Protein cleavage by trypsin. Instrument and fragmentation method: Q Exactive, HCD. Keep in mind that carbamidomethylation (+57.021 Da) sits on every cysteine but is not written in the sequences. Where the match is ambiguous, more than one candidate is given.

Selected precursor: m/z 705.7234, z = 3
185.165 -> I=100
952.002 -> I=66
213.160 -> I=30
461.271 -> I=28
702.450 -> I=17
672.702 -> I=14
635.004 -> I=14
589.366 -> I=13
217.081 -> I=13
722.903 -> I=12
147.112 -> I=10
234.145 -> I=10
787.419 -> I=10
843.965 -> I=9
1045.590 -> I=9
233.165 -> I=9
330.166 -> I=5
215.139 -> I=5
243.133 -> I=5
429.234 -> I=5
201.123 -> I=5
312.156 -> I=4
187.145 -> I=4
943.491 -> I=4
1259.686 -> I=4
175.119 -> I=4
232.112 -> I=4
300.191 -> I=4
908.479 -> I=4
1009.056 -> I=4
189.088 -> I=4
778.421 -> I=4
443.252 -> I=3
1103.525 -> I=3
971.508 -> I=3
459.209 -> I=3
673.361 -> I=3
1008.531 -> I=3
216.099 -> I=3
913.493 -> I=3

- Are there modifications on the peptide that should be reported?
  No, there is none to report.

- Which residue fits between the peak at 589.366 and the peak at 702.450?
  The difference is 113.084, which corresponds to leucine or isoleucine (L/I), residue mass 113.084.

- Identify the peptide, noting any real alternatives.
  VISELEGKDVDEVIKGGLSK (99%)

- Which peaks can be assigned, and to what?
  y1+ (147.112), y2+ (234.145), y5+ (461.271), y6+ (589.366), y7+ (702.450), y10+ (1045.590), y12+ (1259.686), y14++ (722.903), y15++ (787.419), y16++ (843.965), y17++ (908.479), y18++ (952.002), y18+++ (635.004), y19+++ (672.702), b2+ (213.160), b3+ (300.191), b4+ (429.234), b9+ (971.508), y15-H2O++ (778.421), y18-NH3++ (943.491), a2+ (185.165), internal SE-CO (189.088), internal IS (201.123), internal EL-CO (215.139), internal SE (217.081), internal EL (243.133), internal ISE-H2O (312.156), internal ISE (330.166), internal ISEL (443.252), internal SELE (459.209)